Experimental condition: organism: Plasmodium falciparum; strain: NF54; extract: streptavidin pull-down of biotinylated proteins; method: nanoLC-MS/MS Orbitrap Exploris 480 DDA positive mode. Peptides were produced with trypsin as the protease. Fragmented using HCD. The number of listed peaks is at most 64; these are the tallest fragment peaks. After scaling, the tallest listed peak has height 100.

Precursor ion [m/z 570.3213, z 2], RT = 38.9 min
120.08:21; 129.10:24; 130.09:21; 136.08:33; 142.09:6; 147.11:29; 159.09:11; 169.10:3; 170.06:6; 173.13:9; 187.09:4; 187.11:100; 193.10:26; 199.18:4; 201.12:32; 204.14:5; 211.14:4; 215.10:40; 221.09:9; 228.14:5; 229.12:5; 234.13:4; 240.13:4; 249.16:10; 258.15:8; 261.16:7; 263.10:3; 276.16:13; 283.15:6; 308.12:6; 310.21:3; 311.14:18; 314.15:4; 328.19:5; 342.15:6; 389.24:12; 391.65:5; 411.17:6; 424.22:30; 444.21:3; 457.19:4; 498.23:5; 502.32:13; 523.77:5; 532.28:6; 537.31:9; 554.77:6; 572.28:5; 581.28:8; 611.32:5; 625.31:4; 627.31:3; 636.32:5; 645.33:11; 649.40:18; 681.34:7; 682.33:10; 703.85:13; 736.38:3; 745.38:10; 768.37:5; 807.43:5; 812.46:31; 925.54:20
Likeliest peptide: DVIYFLIEK [99%]
Formula: C56H86N10O15; Monoisotopic mass: 1138.6274 Da; Mass error: +0.6 ppm; Share of listed intensity explained: 58%; Backbone bonds with an ion: 6 of 8; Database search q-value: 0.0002; Residues whose order the peaks leave open: D1-V2, Y4-F5
Ion assignments:
120.08:21 = immonium F; 129.10:24 = y1-H2O; 130.09:21 = y1-NH3; 136.08:33 = immonium Y; 142.09:6 = ?; 147.11:29 = y1; 159.09:11 = ?; 169.10:3 = ?; 170.06:6 = ?; 173.13:9 = ?; 187.09:4 = ?; 187.11:100 = a2; 193.10:26 = ?; 199.18:4 = ?; 201.12:32 = ?; 204.14:5 = ?; 211.14:4 = ?; 215.10:40 = b2; 221.09:9 = ?; 228.14:5 = ?; 229.12:5 = ?; 234.13:4 = ?; 240.13:4 = ?; 249.16:10 = ?; 258.15:8 = y2-H2O; 261.16:7 = int. FL; 263.10:3 = ?; 276.16:13 = y2; 283.15:6 = int. YF-CO; 308.12:6 = ?; 310.21:3 = ?; 311.14:18 = int. YF; 314.15:4 = ?; 328.19:5 = b3; 342.15:6 = ?; 389.24:12 = y3; 391.65:5 = ?; 411.17:6 = ?; 424.22:30 = int. IYF; 444.21:3 = ?; 457.19:4 = ?; 498.23:5 = ?; 502.32:13 = y4; 523.77:5 = ?; 532.28:6 = ?; 537.31:9 = int. IYFL; 554.77:6 = ?; 572.28:5 = ?; 581.28:8 = ?; 611.32:5 = ?; 625.31:4 = ?; 627.31:3 = ?; 636.32:5 = ?; 645.33:11 = ?; 649.40:18 = ?; 681.34:7 = ?; 682.33:10 = ?; 703.85:13 = ?; 736.38:3 = ?; 745.38:10 = ?; 768.37:5 = ?; 807.43:5 = ?; 812.46:31 = y6; 925.54:20 = y7